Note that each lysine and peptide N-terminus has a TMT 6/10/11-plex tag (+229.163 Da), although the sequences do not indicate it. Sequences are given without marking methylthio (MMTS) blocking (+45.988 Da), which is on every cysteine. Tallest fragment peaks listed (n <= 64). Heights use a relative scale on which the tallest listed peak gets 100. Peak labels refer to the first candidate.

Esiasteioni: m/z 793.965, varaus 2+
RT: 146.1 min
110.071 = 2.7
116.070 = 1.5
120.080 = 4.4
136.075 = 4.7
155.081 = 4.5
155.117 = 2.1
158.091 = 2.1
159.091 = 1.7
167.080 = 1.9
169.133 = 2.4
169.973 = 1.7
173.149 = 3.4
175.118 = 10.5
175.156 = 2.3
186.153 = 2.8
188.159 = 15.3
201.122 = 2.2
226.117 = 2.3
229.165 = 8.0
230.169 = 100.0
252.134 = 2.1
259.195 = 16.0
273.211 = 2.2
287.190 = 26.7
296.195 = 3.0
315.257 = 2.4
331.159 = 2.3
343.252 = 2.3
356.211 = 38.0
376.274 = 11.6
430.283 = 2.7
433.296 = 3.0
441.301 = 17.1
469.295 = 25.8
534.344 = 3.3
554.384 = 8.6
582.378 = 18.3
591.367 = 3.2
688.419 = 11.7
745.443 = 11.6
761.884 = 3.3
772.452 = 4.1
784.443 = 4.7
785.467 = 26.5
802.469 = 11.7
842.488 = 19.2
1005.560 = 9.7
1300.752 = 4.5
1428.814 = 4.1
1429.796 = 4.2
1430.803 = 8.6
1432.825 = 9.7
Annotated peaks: 376.274: y(1) +K | 433.296: y(2) +G | 534.344: y(3) +T | 591.367: y(4) +G | 688.419: y(5) +P | 785.467: y(6) +P | 842.488: y(7) +G | 1300.752: y(11) | 287.190: b(1) +G | 745.443: b(5) | 802.469: b(6) +G | 582.378: b(4)-CH4SO | 784.443: b(6)-H2O | 259.195: a(1) | 252.134: internal GPP | 230.169: cleaved tag
Sequences that fit:
- GVLM(ox)VGPPGTGK (99%)
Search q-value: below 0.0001

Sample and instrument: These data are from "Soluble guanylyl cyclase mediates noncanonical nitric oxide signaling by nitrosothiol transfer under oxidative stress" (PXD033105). The study's record names Mus musculus and Rattus norvegicus. Digested with trypsin. Instrument | Q Exactive HF.